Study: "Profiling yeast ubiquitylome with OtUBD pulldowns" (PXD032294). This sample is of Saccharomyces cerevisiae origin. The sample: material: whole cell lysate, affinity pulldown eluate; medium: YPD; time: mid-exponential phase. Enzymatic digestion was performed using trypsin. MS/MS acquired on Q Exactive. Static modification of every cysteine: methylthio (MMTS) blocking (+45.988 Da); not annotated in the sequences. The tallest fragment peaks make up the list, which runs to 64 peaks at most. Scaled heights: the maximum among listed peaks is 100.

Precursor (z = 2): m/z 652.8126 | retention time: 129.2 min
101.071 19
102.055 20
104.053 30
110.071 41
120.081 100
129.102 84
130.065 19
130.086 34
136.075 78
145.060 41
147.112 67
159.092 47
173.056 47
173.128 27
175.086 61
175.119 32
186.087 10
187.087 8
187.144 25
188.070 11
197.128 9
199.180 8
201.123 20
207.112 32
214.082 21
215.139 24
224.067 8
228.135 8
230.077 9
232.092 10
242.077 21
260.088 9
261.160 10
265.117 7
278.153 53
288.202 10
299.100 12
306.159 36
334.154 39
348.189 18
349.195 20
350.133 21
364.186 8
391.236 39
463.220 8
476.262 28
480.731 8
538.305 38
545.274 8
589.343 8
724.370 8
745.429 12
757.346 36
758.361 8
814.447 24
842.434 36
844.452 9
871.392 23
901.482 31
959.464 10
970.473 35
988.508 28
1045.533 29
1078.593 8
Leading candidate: DGSGSSYLFLMK (confidence 99%)
Chemical formula: C58H89N13O19S
Monoisotopic mass: 1303.6118 Da
Error: -0.9 ppm
Bond coverage: 9 of 11
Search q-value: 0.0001
Protein match: Arrestin-related trafficking adapter 5 (ART5, P53244)
What each peak is:
101.071 19 unassigned
102.055 20 unassigned
104.053 30 immonium M
110.071 41 unassigned
120.081 100 immonium F
129.102 84 y(1)-H2O
130.065 19 unassigned
130.086 34 y(1)-NH3
136.075 78 immonium Y
145.060 41 a(2)
147.112 67 y(1)
159.092 47 unassigned
173.056 47 b(2)
173.128 27 unassigned
175.086 61 unassigned
175.119 32 unassigned
186.087 10 unassigned
187.087 8 unassigned
187.144 25 unassigned
188.070 11 unassigned
197.128 9 unassigned
199.180 8 unassigned
201.123 20 unassigned
207.112 32 unassigned
214.082 21 unassigned
215.139 24 unassigned
224.067 8 unassigned
228.135 8 unassigned
230.077 9 unassigned
232.092 10 a(3)
242.077 21 b(3)-H2O
260.088 9 b(3)
261.160 10 internal LF
265.117 7 unassigned
278.153 53 y(2)
288.202 10 unassigned
299.100 12 b(4)-H2O
306.159 36 unassigned
334.154 39 unassigned
348.189 18 unassigned
349.195 20 unassigned
350.133 21 unassigned
364.186 8 internal SYL
391.236 39 y(3)
463.220 8 unassigned
476.262 28 unassigned
480.731 8 unassigned
538.305 38 y(4)
545.274 8 unassigned
589.343 8 unassigned
724.370 8 unassigned
745.429 12 unassigned
757.346 36 unassigned
758.361 8 unassigned
814.447 24 y(6)
842.434 36 unassigned
844.452 9 unassigned
871.392 23 unassigned
901.482 31 y(7)
959.464 10 unassigned
970.473 35 unassigned
988.508 28 y(8)
1045.533 29 y(9)
1078.593 8 unassigned